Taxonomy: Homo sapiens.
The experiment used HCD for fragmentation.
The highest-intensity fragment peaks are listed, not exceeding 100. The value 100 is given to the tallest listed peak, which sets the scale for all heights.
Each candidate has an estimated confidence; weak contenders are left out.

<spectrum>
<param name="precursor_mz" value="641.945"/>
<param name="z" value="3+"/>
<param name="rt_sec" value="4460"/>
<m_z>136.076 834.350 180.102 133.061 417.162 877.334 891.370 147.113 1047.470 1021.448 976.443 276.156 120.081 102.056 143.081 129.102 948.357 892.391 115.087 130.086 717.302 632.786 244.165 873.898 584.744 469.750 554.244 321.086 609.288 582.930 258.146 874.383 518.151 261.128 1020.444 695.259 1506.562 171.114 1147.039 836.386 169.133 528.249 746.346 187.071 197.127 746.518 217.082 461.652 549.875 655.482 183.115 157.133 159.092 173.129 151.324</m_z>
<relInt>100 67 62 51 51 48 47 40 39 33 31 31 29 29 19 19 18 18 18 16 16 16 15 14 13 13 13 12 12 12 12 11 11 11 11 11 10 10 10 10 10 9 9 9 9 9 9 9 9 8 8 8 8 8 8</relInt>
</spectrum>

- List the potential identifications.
  AANPRESSYAC[Carbamidomethyl]YYDEK (0.99)

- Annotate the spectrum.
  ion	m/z
Y immonium	136.076
y13++	834.350
y6	877.334
y14++	891.370
y1	147.113
b10	1047.470
b9	976.443
y2	276.156
E immonium	102.056
b2	143.081
y1-H2O	129.102
a2	115.087
y1-NH3	130.086
y5	717.302
y4	554.244
y2-H2O	258.146
ES internal	217.082